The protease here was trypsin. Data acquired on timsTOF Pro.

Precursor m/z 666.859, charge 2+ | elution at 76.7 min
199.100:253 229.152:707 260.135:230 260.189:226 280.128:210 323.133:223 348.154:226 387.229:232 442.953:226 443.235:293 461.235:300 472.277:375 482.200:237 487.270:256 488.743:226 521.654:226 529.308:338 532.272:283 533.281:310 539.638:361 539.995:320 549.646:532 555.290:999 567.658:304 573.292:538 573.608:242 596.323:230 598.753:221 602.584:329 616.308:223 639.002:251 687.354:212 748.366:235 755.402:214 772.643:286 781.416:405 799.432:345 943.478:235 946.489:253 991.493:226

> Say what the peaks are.
229.152 is y2; 573.292 is int(PGLFGT); 781.416 is b8-H2O; 799.432 is b8; 461.235 is b4; 443.235 is b4-H2O; 532.272 is b5; 946.489 is b9; 387.229 is y4; 348.154 is b3

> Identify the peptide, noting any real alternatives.
VM[Oxidation]TIAPGLFGTPL [very high]

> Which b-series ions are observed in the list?
b3, b4, b5, b8 and b9.

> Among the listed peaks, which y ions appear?
y2 and y4.

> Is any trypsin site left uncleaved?
No, none.

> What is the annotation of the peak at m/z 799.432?
The ion observed at m/z 799.432 is b8. It represents the first 8 residues (VMTIAPGL), charge 1+.